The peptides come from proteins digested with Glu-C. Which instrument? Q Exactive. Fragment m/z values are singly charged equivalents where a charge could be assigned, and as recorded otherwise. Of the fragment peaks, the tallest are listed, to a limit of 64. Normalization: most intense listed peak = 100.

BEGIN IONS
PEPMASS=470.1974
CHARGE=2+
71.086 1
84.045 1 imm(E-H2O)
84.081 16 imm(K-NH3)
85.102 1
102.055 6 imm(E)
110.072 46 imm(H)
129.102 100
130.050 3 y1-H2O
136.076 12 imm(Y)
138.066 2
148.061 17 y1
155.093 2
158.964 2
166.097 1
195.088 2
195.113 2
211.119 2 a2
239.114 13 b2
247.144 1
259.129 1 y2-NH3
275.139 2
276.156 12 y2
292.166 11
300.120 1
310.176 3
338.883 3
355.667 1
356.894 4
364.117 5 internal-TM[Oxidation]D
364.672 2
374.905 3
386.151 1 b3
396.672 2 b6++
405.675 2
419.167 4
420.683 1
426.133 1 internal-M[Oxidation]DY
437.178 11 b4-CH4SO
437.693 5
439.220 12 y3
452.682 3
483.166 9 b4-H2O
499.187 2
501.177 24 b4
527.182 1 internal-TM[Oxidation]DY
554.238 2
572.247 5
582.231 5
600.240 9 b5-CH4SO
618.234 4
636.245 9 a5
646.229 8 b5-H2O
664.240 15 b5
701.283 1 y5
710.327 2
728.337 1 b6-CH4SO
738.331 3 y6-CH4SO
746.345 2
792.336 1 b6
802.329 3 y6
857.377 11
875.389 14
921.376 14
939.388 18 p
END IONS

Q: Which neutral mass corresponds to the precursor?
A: Mass (neutral) 938.380 Da, computed as (m/z − 1.00728) × 2.

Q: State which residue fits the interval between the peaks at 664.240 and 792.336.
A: Gap: 128.096 | Match: lysine (K) | Residue mass: 128.095

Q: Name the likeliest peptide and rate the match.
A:
  HTM[Oxidation]DYKE	99%

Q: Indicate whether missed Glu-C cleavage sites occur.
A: No, none.

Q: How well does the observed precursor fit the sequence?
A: Theoretical m/z 470.1975; mass error -0.1 ppm.

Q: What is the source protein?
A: Serine/threonine-protein kinase Sgk3 (SGK3, Q96BR1), residues 5 to 11.

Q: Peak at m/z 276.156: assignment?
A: The peak at m/z 276.156 belongs to y2, i.e. the last 2 residues (KE), charge 1+.